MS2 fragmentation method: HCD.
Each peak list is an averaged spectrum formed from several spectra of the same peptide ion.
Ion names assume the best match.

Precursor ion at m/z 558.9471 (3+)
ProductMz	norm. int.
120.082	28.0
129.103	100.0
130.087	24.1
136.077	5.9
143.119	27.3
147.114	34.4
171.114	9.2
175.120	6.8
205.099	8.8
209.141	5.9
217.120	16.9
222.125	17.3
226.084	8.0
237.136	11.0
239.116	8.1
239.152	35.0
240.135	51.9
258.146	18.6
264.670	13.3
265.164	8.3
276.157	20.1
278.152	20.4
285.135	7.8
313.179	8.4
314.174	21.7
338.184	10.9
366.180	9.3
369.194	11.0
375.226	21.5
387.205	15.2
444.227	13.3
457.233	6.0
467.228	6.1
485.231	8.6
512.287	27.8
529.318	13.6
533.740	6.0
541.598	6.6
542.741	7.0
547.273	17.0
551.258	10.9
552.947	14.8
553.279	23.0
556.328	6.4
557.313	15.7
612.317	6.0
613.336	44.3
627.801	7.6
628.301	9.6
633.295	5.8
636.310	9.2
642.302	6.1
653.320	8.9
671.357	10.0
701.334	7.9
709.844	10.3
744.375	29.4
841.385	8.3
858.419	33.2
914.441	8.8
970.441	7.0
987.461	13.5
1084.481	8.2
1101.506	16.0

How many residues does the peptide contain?
14 residues.

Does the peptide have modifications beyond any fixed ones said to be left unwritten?
No, none to report.

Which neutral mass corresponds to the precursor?
Take the m/z, subtract 1.00728, multiply what remains by 3, and you get 1673.819 Da.

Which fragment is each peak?
147.114,y_1 +K
276.157,y_2 +E
375.226,y_3 +V
512.287,y_4 +H
613.336,y_5 +T
744.375,y_6 +M
858.419,y_7 +N
987.461,y_8 +E
1101.506,y_9 +N
551.258,y_9^2
636.310,y_11^2 +GI
709.844,y_12^2 +F
129.103,y_1-H2O
130.087,y_1-NH3
258.146,y_2-H2O
841.385,y_7-NH3
970.441,y_8-NH3
485.231,y_8-H2O^2
1084.481,y_9-NH3
542.741,y_9-NH3^2
627.801,y_11-NH3^2
701.334,y_12-NH3^2
239.152,b_2-H2O
240.135,b_2-NH3
120.082,b_2-H2O^2
387.205,b_3-NH3
444.227,b_4-NH3
222.125,b_4-H2O^2
556.328,b_5-H2O
557.313,b_5-NH3
671.357,b_6-NH3
914.441,b_8-NH3
457.233,b_8-H2O^2
642.302,b_11-NH3^2
552.947,precursor-H2O^3
553.279,precursor-NH3^3
143.119,internal GI-CO
171.114,internal GI
205.099,internal FG
209.141,internal HV-CO
237.136,internal HV
239.116,internal TH
338.184,internal THV
366.180,internal HVE
467.228,internal THVE
628.301,y_11-NH3^2+i

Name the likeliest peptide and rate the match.
  QKFGINENMTHVEK (confidence 99%)

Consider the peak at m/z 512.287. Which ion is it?
m/z 512.287, ion y_4, the last 4 residues (HVEK), charge 1+.